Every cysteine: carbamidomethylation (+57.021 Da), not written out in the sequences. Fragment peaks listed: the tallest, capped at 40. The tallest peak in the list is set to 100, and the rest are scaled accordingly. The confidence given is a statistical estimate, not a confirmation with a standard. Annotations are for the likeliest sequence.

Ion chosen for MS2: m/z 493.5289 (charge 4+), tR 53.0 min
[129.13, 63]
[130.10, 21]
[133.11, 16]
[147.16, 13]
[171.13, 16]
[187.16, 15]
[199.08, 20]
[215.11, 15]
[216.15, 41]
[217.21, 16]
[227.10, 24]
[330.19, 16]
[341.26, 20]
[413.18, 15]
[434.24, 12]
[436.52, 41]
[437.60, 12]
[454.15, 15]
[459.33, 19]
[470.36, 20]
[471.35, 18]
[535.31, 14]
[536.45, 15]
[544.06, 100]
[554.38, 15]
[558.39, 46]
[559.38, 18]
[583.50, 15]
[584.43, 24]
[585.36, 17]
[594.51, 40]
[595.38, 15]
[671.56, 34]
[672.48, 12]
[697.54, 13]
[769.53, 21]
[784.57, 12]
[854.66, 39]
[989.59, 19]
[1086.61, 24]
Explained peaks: y1-H2O+ at 129.13, y1+ at 147.16, b2-NH3+ at 199.08, b2+ at 216.15, b5+ at 459.33, y9++ at 544.06, b6+ at 558.39, b6+ 13C at 559.38, y10++ at 594.51, b7+ at 671.56, b7+ 13C at 672.48, b8+ at 784.57, y8+ at 989.59, y9+ at 1086.61
Peptide matches:
1. KSTAAVILTPTENHFTLK - 0.99
Modified residues: none
Bond coverage: 8 of 17
Precursor neutral mass: 1970.086 Da

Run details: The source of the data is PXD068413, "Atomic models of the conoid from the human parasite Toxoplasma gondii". The sample was taken from Toxoplasma gondii. Proteolytic enzyme: trypsin. Mass spectrometer: Orbitrap Eclipse. Fragment tolerance: 0.5 m/z.